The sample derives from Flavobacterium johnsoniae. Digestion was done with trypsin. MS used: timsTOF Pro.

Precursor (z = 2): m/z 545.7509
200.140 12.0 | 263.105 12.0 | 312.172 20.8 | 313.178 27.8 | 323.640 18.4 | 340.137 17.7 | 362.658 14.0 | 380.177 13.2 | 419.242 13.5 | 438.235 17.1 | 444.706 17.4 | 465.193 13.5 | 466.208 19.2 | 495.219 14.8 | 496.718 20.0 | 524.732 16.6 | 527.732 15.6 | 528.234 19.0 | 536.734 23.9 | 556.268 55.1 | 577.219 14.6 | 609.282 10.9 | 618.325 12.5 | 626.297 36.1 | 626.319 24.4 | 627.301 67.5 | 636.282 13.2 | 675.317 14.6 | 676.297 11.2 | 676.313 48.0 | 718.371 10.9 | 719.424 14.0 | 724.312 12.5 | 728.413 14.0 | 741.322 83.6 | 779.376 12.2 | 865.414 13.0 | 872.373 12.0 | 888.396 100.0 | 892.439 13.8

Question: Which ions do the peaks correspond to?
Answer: y2 +HR (312.172), y5 +AQD (626.297), y6 +D (741.322), y7 +F (888.396), y7^2+ (444.706), y8^2+ +T (495.219), b4 (465.193), y5-NH3 (609.282), y6-NH3 (724.312), y6-NH3^2+ (362.658), precursor-H2O^2+ (536.734)

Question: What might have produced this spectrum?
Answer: TTFDAQDHR (prob. 0.99)

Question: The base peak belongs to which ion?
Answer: Identity of m/z 888.396: y7 - the last 7 residues (FDAQDHR), charge 1+.

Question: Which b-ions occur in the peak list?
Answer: b4.

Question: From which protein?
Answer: Aldo/keto reductase (BKM63_13435, A0A1J7CPD4), residues 217 to 225; the same sequence is also encoded elsewhere (other genes: 1).